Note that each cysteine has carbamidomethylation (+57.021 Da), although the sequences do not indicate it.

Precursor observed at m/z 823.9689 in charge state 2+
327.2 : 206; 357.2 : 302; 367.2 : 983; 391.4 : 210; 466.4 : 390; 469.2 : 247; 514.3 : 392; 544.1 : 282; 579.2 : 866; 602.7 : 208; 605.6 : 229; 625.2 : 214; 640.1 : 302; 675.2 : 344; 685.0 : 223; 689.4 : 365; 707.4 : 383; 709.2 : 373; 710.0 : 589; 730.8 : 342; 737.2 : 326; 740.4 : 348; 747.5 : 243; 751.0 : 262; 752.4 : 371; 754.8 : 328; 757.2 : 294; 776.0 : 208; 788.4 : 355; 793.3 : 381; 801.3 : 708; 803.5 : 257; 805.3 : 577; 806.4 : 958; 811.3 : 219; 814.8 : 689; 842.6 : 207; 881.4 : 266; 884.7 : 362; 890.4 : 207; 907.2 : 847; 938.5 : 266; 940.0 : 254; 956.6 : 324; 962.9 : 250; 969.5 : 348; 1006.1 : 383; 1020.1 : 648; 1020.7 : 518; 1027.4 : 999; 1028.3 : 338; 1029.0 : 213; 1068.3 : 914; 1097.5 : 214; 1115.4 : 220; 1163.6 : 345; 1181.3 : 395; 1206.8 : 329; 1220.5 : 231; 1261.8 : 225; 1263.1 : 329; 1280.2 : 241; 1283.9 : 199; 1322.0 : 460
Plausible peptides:
1. VLIDWINDVLVGER(+6): secure
Elemental formula: C69[13C]6H121N19O22; Monoisotopic mass: 1645.9135 Da; Precursor mass error: +5.9 ppm; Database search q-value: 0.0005
Fragment matches: 367.2 [y3], 1068.3 [b9], 579.2 [y5], 907.2 [y8], 814.8 [p-H2O^2], 1020.7 [y9], 466.4 [y4], 793.3 [y7], 740.4 [b6], 969.5 [b8], 1206.8 [y10], 890.4 [y8-NH3]

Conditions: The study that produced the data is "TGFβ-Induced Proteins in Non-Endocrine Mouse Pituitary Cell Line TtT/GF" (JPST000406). Material from Mus musculus was analysed. The sample: strain: TtT/GF; material: cultured cells; silac mix: vehicle (light) and SB431542 TGFβ receptor I inhibitor (heavy); fraction: fraction 2. The proteins were cleaved with trypsin. Acquisition was done on LTQ Orbitrap. Low-resolution MS/MS; allow 0.5 m/z on fragment masses.